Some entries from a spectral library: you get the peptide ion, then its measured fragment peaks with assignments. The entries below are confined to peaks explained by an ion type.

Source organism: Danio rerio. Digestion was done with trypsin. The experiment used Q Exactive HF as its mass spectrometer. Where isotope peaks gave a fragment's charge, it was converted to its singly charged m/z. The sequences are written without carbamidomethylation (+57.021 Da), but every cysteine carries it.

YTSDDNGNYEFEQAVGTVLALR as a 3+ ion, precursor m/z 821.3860
171.11 4 internal AV
173.13 6 internal TV-CO
175.12 10 y1
183.11 4 internal TV-H2O
201.12 6 internal TV
265.12 6 b2
277.12 11 internal EF
288.20 6 y2
359.24 6 y3
405.18 7 internal FEQ
472.33 12 y4
571.39 4 y5
672.44 10 y6
729.46 100 y7
828.53 49 y8
899.56 26 y9
1027.63 8 y10
1142.39 5 b10-NH3
1159.43 5 b10
How sure: 0.99

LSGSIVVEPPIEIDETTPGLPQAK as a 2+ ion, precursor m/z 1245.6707
327.17 5 b4-H2O
345.18 4 b4
426.24 3 y4-NH3
430.27 3 a5
440.25 2 b5-H2O
443.26 10 y4
458.26 3 b5
529.34 2 a6
539.32 5 b6-H2O
557.33 5 b6
656.39 2 b7
710.42 18 y7
767.43 3 b8-H2O
785.43 4 b8
811.46 3 y8
1041.56 3 y10
1156.58 3 y11
1269.67 4 y12
1398.70 3 y13
1608.87 3 y15
1687.87 4 y16-H2O
1705.90 100 y16
1816.91 4 y17-H2O
1834.95 12 y17
1934.00 10 y18
2033.06 2 y19
How sure: 0.99

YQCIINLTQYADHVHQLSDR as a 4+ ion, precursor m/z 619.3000
173.13 15 internal LS-CO
175.12 23 y1
187.14 63 internal LT-CO
201.12 19 internal LS
215.14 25 internal LT
228.14 12 internal IN
246.13 32 internal CI-CO
274.12 17 internal CI
292.13 30 b2
452.16 19 b3
490.26 15 y4
565.24 22 b4
670.82 42 y11++
678.33 39 b5
755.38 70 y6
775.35 14 b6-NH3
854.45 24 y7
991.51 50 y8
1106.53 27 y9
1177.57 38 y10
1451.67 100 y12-NH3
1569.74 45 y13
1682.83 14 y14
1909.97 30 y16
How sure: 0.99